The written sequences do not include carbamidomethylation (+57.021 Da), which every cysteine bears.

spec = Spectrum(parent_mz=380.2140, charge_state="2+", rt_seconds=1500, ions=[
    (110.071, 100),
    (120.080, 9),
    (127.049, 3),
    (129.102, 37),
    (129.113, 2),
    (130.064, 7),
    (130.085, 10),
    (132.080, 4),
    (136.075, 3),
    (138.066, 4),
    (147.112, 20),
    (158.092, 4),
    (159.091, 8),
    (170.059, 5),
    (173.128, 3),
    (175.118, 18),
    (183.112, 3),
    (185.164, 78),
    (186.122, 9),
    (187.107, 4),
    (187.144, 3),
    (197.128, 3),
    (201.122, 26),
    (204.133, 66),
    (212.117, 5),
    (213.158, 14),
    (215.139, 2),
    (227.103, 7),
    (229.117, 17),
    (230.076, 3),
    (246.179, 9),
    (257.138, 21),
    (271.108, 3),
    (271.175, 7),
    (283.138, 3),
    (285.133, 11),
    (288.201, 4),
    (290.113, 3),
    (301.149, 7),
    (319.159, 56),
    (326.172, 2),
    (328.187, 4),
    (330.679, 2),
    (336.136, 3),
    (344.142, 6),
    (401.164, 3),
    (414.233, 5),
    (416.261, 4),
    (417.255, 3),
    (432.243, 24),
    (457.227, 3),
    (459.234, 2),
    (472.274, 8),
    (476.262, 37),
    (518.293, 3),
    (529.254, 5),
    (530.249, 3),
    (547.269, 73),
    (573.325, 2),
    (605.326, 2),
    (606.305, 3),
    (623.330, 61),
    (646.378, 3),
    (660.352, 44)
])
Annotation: 147.112 -> y1; 204.133 -> y2; 319.159 -> y3; 432.243 -> y4; 547.269 -> y5; 660.352 -> y6; 330.679 -> y6^2; 213.158 -> b2; 328.187 -> b3; 129.102 -> y1-18; 130.085 -> y1-17; 186.122 -> y2-18; 187.107 -> y2-17; 301.149 -> y3-18; 414.233 -> y4-18; 529.254 -> y5-18; 185.164 -> a2; 201.122 -> int. LD-28; 229.117 -> int. LD; 344.142 -> int. DID; 401.164 -> int. DIDG; 457.227 -> int. LDID
Call: VLDIDGK 99%
Mods: none
Molecular formula: C33H58N8O12
Calculated monoisotopic mass: 758.4174 Da
Precursor error: -5.2 ppm
Intensity explained: 57%
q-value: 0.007
Precursor neutral mass: 758.413 Da
Order not fixed by the main ion series: none

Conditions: Digest: trypsin. Setup: Orbitrap Exploris 480, HCD.